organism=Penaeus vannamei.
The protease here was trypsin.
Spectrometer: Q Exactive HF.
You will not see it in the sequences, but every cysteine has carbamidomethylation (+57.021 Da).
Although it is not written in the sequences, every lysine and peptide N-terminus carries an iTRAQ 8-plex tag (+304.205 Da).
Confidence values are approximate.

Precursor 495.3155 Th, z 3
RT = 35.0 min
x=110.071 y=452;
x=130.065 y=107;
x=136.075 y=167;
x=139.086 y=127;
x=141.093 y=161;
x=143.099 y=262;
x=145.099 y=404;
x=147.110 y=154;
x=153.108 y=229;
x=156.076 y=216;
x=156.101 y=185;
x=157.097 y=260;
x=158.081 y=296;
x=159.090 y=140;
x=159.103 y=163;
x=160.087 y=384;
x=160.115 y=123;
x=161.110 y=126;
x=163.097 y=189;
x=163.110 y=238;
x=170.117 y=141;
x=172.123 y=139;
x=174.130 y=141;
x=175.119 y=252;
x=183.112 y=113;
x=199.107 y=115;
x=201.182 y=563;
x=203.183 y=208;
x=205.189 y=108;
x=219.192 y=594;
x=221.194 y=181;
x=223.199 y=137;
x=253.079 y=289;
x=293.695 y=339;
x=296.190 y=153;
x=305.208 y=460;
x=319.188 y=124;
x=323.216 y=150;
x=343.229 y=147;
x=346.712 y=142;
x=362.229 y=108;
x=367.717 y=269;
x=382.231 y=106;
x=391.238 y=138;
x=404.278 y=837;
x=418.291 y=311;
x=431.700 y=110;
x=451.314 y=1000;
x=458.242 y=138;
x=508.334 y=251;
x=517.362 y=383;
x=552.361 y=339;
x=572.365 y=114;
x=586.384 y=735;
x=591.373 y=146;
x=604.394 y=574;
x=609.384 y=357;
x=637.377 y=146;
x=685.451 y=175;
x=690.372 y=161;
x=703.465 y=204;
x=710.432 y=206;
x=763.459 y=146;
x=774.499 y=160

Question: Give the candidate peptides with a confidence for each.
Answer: VISVATGTK (confidence 99%)

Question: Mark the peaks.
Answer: 451.31 (y(1) +K); 552.36 (y(2) +T); 609.38 (y(3) +G); 710.43 (y(4) +T); 391.24 (y(5)++ +A); 404.28 (b(1) +V); 517.36 (b(2) +I); 604.39 (b(3) +S); 703.47 (b(4) +V); 774.50 (b(5) +A); 591.37 (y(3)-H2O); 296.19 (y(3)-H2O++); 346.71 (y(4)-H2O++); 763.46 (y(5)-H2O); 382.23 (y(5)-H2O++); 586.38 (b(3)-H2O); 685.45 (b(4)-H2O)

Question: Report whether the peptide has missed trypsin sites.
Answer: No, none.

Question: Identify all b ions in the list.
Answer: b1, b2, b3, b4 and b5.

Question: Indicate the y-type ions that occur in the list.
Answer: y1, y2, y3, y4 and y5.